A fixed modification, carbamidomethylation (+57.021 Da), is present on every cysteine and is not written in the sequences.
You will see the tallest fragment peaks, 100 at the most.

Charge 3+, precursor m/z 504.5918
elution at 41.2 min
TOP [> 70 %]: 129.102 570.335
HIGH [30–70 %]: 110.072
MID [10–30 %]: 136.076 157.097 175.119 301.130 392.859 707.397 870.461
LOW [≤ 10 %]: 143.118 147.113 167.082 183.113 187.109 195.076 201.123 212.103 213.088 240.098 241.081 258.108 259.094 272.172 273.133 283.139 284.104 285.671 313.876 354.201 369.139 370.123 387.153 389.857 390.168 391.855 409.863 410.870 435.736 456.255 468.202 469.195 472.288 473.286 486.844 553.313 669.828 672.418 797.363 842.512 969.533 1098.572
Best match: GVQEEVYHPNALR (secure, 99%)
Mods: none
Molecular formula: C66H102N20O21
Monoisotopic mass: 1510.7528 Da
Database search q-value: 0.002
Neutral mass: 1510.754 Da
Peptide ends: one end was not made by the enzyme
Peak identities:
immonium H: 110.072
a2: 129.102
immonium Y: 136.076
b2: 157.097
y1: 175.119
internal PN: 212.103
internal QE-18: 240.098
internal EE-18: 241.081
internal QE: 258.108
internal EE: 259.094
internal YH-28: 273.133
internal PNA: 283.139
y5^2: 285.671
internal YH: 301.130
y6^2: 354.201
internal QEE-18: 369.139
internal QEE: 387.153
y7^2: 435.736
y4-17: 456.255
y4: 473.286
y5-17: 553.313
y5: 570.335
y11-17^2: 669.828
y6: 707.397
y7: 870.461
y8: 969.533
y9: 1098.572

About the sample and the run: Species: Arabidopsis thaliana. The digesting enzyme was trypsin. The instrument was Q Exactive.